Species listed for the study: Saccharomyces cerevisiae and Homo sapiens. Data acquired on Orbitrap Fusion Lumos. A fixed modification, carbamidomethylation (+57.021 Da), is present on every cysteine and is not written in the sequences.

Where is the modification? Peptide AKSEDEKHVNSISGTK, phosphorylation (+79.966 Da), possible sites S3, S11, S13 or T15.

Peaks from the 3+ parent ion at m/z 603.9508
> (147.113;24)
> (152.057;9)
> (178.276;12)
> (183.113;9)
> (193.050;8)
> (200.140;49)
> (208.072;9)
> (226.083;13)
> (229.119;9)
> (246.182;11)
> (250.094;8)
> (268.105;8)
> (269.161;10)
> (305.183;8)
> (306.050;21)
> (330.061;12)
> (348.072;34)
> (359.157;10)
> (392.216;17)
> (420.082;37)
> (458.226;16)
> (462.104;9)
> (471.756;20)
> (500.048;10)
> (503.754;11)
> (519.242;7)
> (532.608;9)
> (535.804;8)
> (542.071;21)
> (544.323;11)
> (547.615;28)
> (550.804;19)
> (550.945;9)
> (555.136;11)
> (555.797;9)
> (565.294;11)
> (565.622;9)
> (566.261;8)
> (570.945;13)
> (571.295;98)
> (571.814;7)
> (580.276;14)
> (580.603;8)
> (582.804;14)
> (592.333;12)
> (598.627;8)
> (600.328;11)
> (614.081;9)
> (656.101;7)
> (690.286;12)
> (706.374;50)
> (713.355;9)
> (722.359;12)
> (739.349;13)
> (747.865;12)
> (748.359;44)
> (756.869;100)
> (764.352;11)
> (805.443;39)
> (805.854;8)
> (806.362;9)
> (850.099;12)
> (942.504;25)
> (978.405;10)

y7 at 706.374, y8 at 805.443 and y9 at 942.504 can be explained by S3 but not by S11. For y7 at 706.374, y8 at 805.443 and y9 at 942.504, S3 gives a match and placement on S13 gives none. There is a fit between y7 at 706.374, y8 at 805.443 and y9 at 942.504 and S3, and none between y7 at 706.374, y8 at 805.443 and y9 at 942.504 and T15. S3 carries the modification: AKS[Phospho]EDEKHVNSISGTK.

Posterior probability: 99%
Interpreted peaks:
* 147.11 = y1
* 183.11 = b2-NH3
* 200.14 = b2
* 269.16 = b3-H3PO4
* 305.18 = y3
* 392.22 = y4
* 471.76 = y9(2+)
* 503.75 = b9-H3PO4(2+)
* 535.80 = y10(2+)
* 571.30 = prec-H3PO4(3+)
* 580.28 = y15(3+)
* 580.60 = y15(3+) isotope
* 592.33 = y6
* 600.33 = y11(2+)
* 706.37 = y7
* 713.36 = y13-H2O(2+)
* 722.36 = y13(2+)
* 756.87 = y14-H3PO4(2+)
* 805.44 = y8
* 805.85 = y14(2+)
* 806.36 = y14(2+) isotope
* 942.50 = y9